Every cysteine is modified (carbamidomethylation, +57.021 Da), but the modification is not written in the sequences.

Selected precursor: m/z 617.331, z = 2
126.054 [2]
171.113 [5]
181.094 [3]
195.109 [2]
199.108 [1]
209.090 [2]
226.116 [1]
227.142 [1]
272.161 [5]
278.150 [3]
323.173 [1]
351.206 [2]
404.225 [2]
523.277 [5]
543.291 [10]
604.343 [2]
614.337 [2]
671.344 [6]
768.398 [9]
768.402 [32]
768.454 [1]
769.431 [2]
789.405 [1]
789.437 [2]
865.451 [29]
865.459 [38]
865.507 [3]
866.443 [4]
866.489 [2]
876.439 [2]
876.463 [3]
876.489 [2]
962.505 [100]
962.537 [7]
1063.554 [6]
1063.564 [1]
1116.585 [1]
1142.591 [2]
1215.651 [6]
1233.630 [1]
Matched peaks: {"543.291": "y5+", "614.337": "y6+ +A", "671.344": "y7+ +G", "768.398": "y8+ +P", "865.451": "y9+ +P", "1063.554": "y11+ +TP", "171.113": "b2+ +VA", "272.161": "b3+ +T", "962.505": "b11+", "523.277": "y11-H2O++", "1116.585": "y12-H2O+", "351.206": "b4-H2O+", "199.108": "internal TP", "323.173": "internal PPGA"}
Top hit: VATPPPGAPSSPR
Conf.: 0.99
Mods: none | Explained intensity: 59% | Observed mass: 1232.647 Da | Order not shown by the fragments: V1-A2, P9-S11, P12-R13

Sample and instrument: Venom sacs from female wasps homogenised in ammonium bicarbonate, acetone-precipitated, reduced and alkylated, separated by SDS-PAGE, in-gel trypsin digestion; nanoLC (Eksigent ultra2D) on a TripleTOF 5600 with Nanospray III source. Conditions of this sample: organism: Vespa mandarinia; material: venom sac (female wasp); extract: acetone-precipitated protein, SDS-PAGE in-gel tryptic digest. Enzyme: trypsin. Tandem mass spectra were obtained on TripleTOF 5600+.